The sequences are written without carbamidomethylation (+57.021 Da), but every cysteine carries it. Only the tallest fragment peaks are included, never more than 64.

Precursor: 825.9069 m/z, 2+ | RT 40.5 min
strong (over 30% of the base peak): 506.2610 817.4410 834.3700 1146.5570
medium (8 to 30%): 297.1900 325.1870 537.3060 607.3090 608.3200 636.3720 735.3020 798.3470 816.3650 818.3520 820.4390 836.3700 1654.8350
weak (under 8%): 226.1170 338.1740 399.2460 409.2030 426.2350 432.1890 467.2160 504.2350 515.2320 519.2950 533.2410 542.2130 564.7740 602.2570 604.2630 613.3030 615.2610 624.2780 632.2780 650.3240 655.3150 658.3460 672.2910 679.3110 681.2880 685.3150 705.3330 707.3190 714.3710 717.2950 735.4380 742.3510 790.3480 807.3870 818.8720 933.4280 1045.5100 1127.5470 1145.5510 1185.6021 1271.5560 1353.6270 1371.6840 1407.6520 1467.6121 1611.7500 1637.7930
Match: MAQTTSDVPITPAGVY
Certainty: firm, 99%
Could also be: none
Formula: C72H115N17O25S | Mass error: +1.3 ppm | Intensity explained: 54% | Bonds covered: 8 of 15 | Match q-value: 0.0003 | Protein match: Outer membrane protein beta-barrel domain-containing protein (Fjoh_1311, A5FKD0) | Position in protein: 109-124 | Neutral mass: 1649.799 Da
Peak labels: 817.4410 = y8; 506.2610 = y5; 834.3700 = b8; 537.3060 = int(PITPAG); 735.3020 = b7; 325.1870 = int(PAGV); 816.3650 = b8-H2O; 607.3090 = y6; 515.2320 = b5-H2O; 432.1890 = b4; 717.2950 = b7-H2O; 226.1170 = int(PAG); 533.2410 = b5; 1353.6270 = b14-NH3; 1145.5510 = b11; 602.2570 = b6-H2O; 409.2030 = y4; 1127.5470 = b11-H2O; 338.1740 = y3

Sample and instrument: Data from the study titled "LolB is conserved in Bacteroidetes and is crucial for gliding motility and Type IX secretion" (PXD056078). The sample was sourced from Flavobacterium johnsoniae. The digest was prepared with trypsin. The peptides were measured on timsTOF Pro.